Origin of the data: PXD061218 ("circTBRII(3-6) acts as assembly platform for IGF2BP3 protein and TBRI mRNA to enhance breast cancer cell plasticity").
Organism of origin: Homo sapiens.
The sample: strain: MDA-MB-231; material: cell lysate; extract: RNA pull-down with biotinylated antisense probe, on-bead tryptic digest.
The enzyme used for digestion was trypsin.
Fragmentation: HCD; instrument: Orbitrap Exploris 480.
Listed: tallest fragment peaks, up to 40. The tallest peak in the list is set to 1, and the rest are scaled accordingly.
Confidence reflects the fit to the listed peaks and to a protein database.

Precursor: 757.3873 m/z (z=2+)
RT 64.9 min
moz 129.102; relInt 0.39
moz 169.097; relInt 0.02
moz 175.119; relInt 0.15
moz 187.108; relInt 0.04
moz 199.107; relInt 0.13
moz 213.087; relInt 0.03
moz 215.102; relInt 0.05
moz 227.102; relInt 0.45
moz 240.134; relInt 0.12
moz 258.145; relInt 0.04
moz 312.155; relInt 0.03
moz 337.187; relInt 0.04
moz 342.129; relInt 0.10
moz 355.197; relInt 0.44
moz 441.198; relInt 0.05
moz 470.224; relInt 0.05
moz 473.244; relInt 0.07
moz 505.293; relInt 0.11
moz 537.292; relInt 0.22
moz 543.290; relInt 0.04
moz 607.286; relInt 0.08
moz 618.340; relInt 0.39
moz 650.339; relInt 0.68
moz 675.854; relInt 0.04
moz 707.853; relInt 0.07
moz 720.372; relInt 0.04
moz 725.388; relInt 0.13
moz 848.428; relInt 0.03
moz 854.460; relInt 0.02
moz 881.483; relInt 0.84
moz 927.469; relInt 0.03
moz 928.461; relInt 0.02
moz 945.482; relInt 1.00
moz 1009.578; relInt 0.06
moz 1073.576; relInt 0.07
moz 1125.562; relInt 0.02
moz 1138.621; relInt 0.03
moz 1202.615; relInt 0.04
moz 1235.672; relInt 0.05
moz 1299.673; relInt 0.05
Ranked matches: {"VDPEKPQLGM(ox)IDR": 0.99}
Modified residues: oxidation on M10; Elemental formula: C64H108N18O22S; Calculated monoisotopic mass: 1512.7606 Da; Mass error: -0.4 ppm; Intensity explained: 93%; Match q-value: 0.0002; Protein match: Poly [ADP-ribose] polymerase 1 (PARP1, P09874); Position in protein: 144-156; Organism: Homo sapiens; Neutral mass: 1512.760 Da; Termini: one end was not made by the enzyme
Annotated peaks: 175.119 (y(1)) | 187.108 (a(2)) | 199.107 (int(PE-CO)) | 213.087 (int(DP)) | 215.102 (b(2)) | 227.102 (int(PE)) | 240.134 (int(EK-H2O)) | 258.145 (int(EK)) | 312.155 (b(3)) | 337.187 (int(PEK-H2O)) | 342.129 (int(DPE)) | 355.197 (int(PEK)) | 441.198 (b(4)) | 470.224 (int(DPEK)) | 473.244 (y(8)++) | 505.293 (y(9)-CH4SO++) | 537.292 (y(9)++) | 543.290 (y(5)-CH4SO) | 607.286 (y(5)) | 618.340 (y(11)-CH4SO++) | 650.339 (y(11)++) | 675.854 (y(12)-CH4SO++) | 707.853 (y(12)++) | 720.372 (y(6)) | 725.388 (p-CH4SO++) | 848.428 (y(7)) | 881.483 (y(8)-CH4SO) | 927.469 (y(8)-H2O) | 928.461 (y(8)-NH3) | 945.482 (y(8)) | 1009.578 (y(9)-CH4SO) | 1073.576 (y(9)) | 1138.621 (y(10)-CH4SO) | 1202.615 (y(10)) | 1235.672 (y(11)-CH4SO) | 1299.673 (y(11))